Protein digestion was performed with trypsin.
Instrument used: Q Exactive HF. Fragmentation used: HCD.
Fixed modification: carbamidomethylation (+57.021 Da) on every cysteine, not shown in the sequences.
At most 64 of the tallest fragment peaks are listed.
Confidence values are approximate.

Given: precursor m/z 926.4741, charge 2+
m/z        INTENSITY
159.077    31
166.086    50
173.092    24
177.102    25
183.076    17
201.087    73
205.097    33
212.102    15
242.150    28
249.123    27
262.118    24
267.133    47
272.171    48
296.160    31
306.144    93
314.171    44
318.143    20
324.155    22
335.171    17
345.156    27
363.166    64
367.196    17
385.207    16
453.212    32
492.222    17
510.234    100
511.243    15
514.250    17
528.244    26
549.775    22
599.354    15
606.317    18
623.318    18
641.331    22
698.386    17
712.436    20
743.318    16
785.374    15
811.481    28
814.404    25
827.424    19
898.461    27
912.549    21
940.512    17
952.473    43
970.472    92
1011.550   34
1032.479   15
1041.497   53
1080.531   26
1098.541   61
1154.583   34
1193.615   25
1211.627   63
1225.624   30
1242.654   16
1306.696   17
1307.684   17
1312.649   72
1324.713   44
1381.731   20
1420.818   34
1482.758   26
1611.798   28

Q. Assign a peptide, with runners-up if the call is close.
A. EALAENDKVQLIGFGTF
Posterior probability: 99%
Next best: n/a

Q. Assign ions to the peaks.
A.
166.086 → y1
267.133 → y2
324.155 → y3
528.244 → y5
641.331 → y6
201.087 → b2
314.171 → b3
385.207 → b4
514.250 → b5
743.318 → b7
1098.541 → b10
549.775 → b10(2+)
1211.627 → b11
606.317 → b11(2+)
1324.713 → b12
1381.731 → b13
249.123 → y2-H2O
306.144 → y3-H2O
453.212 → y4-H2O
510.234 → y5-H2O
623.318 → y6-H2O
183.076 → b2-H2O
296.160 → b3-H2O
367.196 → b4-H2O
952.473 → b9-H2O
1080.531 → b10-H2O
1193.615 → b11-H2O
1306.696 → b12-H2O
1307.684 → b12-NH3
173.092 → a2
159.077 → int(GT)
177.102 → int(GF-CO)
205.097 → int(GF)
242.150 → int(QL)
262.118 → int(GFG)
363.166 → int(GFGT)

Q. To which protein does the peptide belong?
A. DNA-binding protein, HU family (PBR_2891, D8DT29), residues 37 to 53.